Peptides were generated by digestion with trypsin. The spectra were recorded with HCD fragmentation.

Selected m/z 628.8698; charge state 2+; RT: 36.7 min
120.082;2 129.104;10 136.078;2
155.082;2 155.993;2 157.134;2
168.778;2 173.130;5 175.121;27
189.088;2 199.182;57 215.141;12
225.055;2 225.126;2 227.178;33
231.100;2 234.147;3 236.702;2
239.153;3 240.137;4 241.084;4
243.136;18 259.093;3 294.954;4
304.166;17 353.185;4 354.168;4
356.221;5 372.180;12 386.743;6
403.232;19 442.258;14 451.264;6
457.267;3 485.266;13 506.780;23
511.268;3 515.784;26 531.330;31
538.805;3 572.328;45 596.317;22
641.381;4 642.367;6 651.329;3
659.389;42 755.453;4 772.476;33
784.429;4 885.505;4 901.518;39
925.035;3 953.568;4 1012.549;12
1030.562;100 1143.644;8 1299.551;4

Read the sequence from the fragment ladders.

In neutral form, the 2+ precursor at m/z 628.8698 has a mass of 1255.725 Da.

Reading the y ions from the C-terminus, with water plus a proton (19.018) as the start:
y1 175.121: +156.103 = R
y2 304.166: +129.045 = E
y3 403.232: +99.066 = V
y4 531.330: +128.098 = K
y5 659.389: +128.059 = Q
y6 772.476: +113.087 = L/I
y7 901.518: +129.042 = E
y8 1030.562: +129.044 = E
y9 1143.644: +113.082 = L/I
Delta (MH+ - last y): 113.09 = L/I

The b series goes from the N-terminus, and its starting value is a proton (1.007):
b2 227.178: +226.171 = maybe L/I + L/I
b3 356.221: +129.043 = E
b4 485.266: +129.045 = E
b 953.568: +468.302 = a gap (residues unknown)
MH+ - H2O - last b ion: 285.15 = a gap, perhaps E + R, or V + W

The matching peptide is ILEELQKVER; 1255.714 Da is its calculated mass. Telling L from I takes more than these masses.

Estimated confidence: very high, 99%
Assigned peaks: 175.121 is y1, 304.166 is y2, 403.232 is y3, 531.330 is y4, 659.389 is y5, 772.476 is y6, 386.743 is y6^2, 901.518 is y7, 451.264 is y7^2, 1030.562 is y8, 515.784 is y8^2, 1143.644 is y9, 572.328 is y9^2, 227.178 is b2, 356.221 is b3, 485.266 is b4, 953.568 is b8, 641.381 is y5-H2O, 642.367 is y5-NH3, 755.453 is y6-NH3, 442.258 is y7-H2O^2, 1012.549 is y8-H2O, 506.780 is y8-H2O^2, 199.182 is a2, 457.267 is a4, 215.141 is internal LE-CO, 225.126 is internal LE-H2O, 231.100 is internal EE-CO, 241.084 is internal EE-H2O, 243.136 is internal LE, 259.093 is internal EE, 354.168 is internal LEE-H2O, 372.180 is internal LEE